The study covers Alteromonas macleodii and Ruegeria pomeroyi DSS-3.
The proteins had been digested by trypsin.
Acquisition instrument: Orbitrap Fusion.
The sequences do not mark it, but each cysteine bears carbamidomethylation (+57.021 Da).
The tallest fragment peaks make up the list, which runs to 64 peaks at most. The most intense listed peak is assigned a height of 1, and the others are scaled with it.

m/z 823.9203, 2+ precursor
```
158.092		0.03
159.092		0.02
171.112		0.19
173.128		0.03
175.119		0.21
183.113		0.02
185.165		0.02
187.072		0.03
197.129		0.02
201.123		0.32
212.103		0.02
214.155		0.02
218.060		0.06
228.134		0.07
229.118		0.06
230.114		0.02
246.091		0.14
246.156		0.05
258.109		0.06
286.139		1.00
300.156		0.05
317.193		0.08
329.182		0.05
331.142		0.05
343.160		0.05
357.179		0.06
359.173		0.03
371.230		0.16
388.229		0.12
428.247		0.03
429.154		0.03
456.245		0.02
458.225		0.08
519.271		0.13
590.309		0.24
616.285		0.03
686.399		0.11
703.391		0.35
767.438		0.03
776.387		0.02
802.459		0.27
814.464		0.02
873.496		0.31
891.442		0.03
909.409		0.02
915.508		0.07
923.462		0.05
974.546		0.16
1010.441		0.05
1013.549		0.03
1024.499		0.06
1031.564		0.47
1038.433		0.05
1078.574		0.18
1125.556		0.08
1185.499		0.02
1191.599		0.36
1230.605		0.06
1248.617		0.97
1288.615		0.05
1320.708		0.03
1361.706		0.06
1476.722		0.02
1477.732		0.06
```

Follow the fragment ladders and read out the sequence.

Precursor m/z = 823.9203, charge = 2+, neutral mass = 1645.826 Da.

y ladder (C-terminus first), start = water + proton (19.018):
y1 175.119: +156.101 = R
y2 246.156: +71.037 = A
y3 317.193: +71.037 = A
y4 388.229: +71.036 = A
y5 519.271: +131.042 = M
y6 590.309: +71.038 = A
y7 703.391: +113.082 = L/I
y8 802.459: +99.068 = V
y9 873.496: +71.037 = A
y10 974.546: +101.050 = T
y11 1031.564: +57.018 = G
y12 1191.599: +160.035 = C(+57.02)
y13 1248.617: +57.018 = G
y14 1361.706: +113.089 = L/I
y15 1476.722: +115.016 = D
Remainder from the last y ion to MH+: 170.11 = maybe A + V, or G + L/I; order not shown

We read the b series from the N-terminus, starting from a proton (1.007):
b2 171.112: +170.105 = maybe A + V, or G + L/I; order not shown
b3 286.139: +115.027 = D
b5 456.245: +170.106 = maybe A + V, or G + L/I; order not shown

So far the sequence reads [170.105 Da]DLGCGTAVLAMAAAR, with masses in place of the unread parts. Read L as L or I.

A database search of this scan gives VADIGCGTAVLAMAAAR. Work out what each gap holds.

Gap 170.105 -> VA (170.106)
Total: 1645.828 Da calculated, 1645.826 Da from the precursor.

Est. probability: 0.99
Matched peaks:
y1-17	158.092
b2	171.112
y1	175.119
internal AD	187.072
internal DI-28	201.123
internal GTA-18	212.103
internal GC	218.060
internal DI	229.118
internal GTA	230.114
y2	246.156
b3	286.139
internal ADI	300.156
y3	317.193
internal GTAV	329.182
internal IGC	331.142
internal ADIG	357.179
y4	388.229
a5	428.247
b5	456.245
y5	519.271
y6	590.309
y7	703.391
y8	802.459
y9	873.496
y10	974.546
y11-18	1013.549
y11	1031.564
y12	1191.599
y13-18	1230.605
y13	1248.617
y14	1361.706
y15	1476.722
Probably mixed in: MNIYTTFGTNDLTR (2+, m/z 823.89): b2 246.091, b3 359.173, y7 776.387, y8 923.462, y9 1024.499, y10 1125.556, y11 1288.615